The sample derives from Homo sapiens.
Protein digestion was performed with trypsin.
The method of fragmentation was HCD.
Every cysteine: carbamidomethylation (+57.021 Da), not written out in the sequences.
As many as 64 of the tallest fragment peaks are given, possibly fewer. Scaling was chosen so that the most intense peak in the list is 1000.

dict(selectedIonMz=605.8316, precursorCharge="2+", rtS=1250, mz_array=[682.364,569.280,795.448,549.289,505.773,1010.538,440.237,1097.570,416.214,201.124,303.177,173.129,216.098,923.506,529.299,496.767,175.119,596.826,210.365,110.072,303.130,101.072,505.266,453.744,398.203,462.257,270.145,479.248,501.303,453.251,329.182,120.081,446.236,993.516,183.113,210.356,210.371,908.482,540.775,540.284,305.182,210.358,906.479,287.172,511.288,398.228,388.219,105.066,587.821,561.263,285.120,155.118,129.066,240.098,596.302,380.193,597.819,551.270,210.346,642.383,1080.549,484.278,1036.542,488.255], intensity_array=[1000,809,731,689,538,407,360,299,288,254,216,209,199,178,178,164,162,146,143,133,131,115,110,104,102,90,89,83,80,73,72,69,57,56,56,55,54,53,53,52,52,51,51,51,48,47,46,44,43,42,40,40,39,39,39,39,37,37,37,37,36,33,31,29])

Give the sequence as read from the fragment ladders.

Given a precursor m/z of 605.8316 and a charge of 2+, the neutral mass equals 1209.649 Da.

In the y series, reading runs from the C-terminus and begins at water plus a proton (19.018):
y1 175.119: +156.101 = R
y2 303.177: +128.058 = Q
y3 440.237: +137.060 = H
y4 569.280: +129.043 = E
y5 682.364: +113.084 = L/I
y6 795.448: +113.084 = L/I
y7 923.506: +128.058 = Q
y8 1010.538: +87.032 = S
y9 1097.570: +87.032 = S
From the end of the y ladder to the whole peptide (MH+): 113.09 = L/I

b ions read from the N-terminal end; the starting point is a proton (1.007):
b2 201.124: +200.117 = perhaps L/I + S, or T + V (order unknown)
b4 416.214: +215.090 = perhaps N + T, or Q + S (order unknown)
b5 529.299: +113.085 = L/I
b6 642.383: +113.084 = L/I
b8 908.482: +266.099 = perhaps E + H (order unknown)
b9 1036.542: +128.060 = Q
From the final b ion to the whole peptide (MH+ minus water): 156.10 = R

ISSQLIEHQR is the matched peptide, and its calculated mass is 1209.647 Da. The masses do not tell L from I, so that choice is not read from the ladders.

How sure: 0.99
Peaks accounted for: imm. Q (101.072); imm. H (110.072); a2 (173.129); y1 (175.119); b2-H2O (183.113); b2 (201.124); internal SQ (216.098); b3-H2O (270.145); internal SSQ-H2O (285.120); internal SSQ (303.130); y2 (303.177); internal SQL (329.182); internal IEH (380.193); a4 (388.219); b4-H2O (398.203); y6++ (398.228); b4 (416.214); y3 (440.237); b8-NH3++ (446.236); y7-H2O++ (453.251); y7-NH3++ (453.744); y7++ (462.257); internal QLIE (484.278); y8-H2O++ (496.767); a5 (501.303); y8++ (505.773); b5-H2O (511.288); b5 (529.299); y9-H2O++ (540.284); y9-NH3++ (540.775); y9++ (549.289); y4-H2O (551.270); y4 (569.280); precursor-H2O++ (596.826); b6 (642.383); y5 (682.364); y6 (795.448); y7-NH3 (906.479); b8 (908.482); y7 (923.506); y8-NH3 (993.516); y8 (1010.538); b9 (1036.542); y9-NH3 (1080.549); y9 (1097.570)